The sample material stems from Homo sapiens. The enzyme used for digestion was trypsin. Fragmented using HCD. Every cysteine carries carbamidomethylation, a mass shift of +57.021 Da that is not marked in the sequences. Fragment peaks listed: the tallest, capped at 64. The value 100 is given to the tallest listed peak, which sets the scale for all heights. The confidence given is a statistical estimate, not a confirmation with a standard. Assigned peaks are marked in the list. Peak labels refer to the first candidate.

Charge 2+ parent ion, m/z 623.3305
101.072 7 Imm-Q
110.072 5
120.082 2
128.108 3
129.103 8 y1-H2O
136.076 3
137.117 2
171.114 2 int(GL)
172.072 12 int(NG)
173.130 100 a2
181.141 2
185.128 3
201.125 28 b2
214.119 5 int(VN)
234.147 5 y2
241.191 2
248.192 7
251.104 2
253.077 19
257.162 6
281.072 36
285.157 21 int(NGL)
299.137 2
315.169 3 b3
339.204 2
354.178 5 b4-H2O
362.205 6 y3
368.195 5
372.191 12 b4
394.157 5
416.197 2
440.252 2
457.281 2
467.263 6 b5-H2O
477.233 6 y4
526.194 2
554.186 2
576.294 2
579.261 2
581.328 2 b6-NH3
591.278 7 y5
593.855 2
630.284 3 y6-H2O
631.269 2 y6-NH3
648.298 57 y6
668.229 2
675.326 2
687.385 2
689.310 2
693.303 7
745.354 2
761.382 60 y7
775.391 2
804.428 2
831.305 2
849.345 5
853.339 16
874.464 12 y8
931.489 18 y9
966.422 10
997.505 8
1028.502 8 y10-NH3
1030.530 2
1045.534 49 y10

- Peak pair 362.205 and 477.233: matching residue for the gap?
  Gap 115.028: aspartate (D), residue mass 115.027.

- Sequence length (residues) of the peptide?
  Residue count: 12.

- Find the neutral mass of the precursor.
  1244.646 Da, i.e. (m/z − 1.00728) × 2.

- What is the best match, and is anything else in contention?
  TVNGLLGNDQSK [99%]